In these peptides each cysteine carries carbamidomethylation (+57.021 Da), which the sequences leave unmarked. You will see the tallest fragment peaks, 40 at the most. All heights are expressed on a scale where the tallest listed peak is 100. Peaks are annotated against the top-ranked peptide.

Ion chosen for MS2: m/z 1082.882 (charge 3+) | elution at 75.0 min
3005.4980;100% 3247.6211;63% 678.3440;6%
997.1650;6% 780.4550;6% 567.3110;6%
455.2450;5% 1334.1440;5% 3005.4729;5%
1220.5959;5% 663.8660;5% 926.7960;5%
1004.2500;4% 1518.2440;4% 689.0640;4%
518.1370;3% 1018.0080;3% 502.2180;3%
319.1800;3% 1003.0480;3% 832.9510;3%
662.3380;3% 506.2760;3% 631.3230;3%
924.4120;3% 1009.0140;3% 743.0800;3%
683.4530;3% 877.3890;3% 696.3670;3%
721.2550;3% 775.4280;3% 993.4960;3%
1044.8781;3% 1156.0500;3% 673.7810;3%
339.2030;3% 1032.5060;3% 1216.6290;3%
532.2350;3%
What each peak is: 678.3440 b7-NH3, 1334.1440 y24(2+), 3005.4729 y27, 662.3380 y6, 775.4280 y7, 339.2030 b4, 1032.5060 y19(2+), 532.2350 y5-NH3
Match: AGIPLQDLEFVQFHPTGIYGAGCLITEGSR
Confidence: 0.60

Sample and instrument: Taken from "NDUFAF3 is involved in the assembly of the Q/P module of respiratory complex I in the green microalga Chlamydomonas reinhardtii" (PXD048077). Source species: Chlamydomonas reinhardtii. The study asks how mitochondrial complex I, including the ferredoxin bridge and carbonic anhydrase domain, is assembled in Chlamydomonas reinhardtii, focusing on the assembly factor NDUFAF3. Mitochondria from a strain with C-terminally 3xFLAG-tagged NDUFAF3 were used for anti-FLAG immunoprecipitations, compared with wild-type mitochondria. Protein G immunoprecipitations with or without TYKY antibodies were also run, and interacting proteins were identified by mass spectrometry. Sample details: material: purified mitochondria; extract: immunoprecipitation eluate. Cleavage enzyme: trypsin. Mass spectrometer used: Q Exactive.